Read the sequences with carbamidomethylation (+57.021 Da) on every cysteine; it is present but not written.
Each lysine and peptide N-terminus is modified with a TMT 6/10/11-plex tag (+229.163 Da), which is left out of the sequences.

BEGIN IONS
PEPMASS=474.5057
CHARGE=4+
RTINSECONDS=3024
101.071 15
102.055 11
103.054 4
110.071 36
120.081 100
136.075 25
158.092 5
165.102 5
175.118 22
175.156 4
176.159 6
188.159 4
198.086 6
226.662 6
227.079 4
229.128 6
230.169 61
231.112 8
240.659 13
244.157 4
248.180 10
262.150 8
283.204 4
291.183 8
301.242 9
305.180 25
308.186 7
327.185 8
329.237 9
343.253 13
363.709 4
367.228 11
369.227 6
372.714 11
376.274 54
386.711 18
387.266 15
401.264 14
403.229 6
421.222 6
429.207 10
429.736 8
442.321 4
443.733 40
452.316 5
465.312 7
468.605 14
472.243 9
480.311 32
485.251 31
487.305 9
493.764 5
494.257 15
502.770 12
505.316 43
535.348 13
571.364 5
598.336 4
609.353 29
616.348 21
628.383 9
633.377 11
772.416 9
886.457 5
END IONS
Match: LHEYNTQFQEK (very strong)
Mods: only the fixed ones; Monoisotopic mass: 1893.9991 Da; Precursor error: -2.8 ppm; Cleavages seen: 9 of 10; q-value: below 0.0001; Protein match: Phosphatidylinositol 3-kinase regulatory subunit alpha (Pik3r1, P26450); Protein's organism: Mus musculus; Residues whose order the peaks leave open: Q7-F8
What each peak is: immonium Q at 101.071, immonium E at 102.055, immonium H at 110.071, immonium F at 120.081, immonium Y at 136.075, cleaved tag at 230.169, b2++ at 240.659, y2-H2O++ at 244.157, b3++ at 305.180, y3-H2O++ at 308.186, b1 at 343.253, y1 at 376.274, b4++ at 386.711, b5++ at 443.733, a2 at 452.316, b2 at 480.311, b6-H2O++ at 485.251, y2-H2O at 487.305, b6++ at 494.257, y2 at 505.316, b3 at 609.353, y3-NH3 at 616.348, y3 at 633.377, b4 at 772.416, b5 at 886.457

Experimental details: organism=Mus musculus. Conditions of this sample: material: CD4+ T cell blasts; extract: streptavidin affinity purification; mixed: p110δ-AviTag vs control pull-down, unstimulated vs TCR-stimulated. The peptides result from digestion with trypsin. Fragmentation was carried out by HCD, with Q Exactive Plus as the instrument.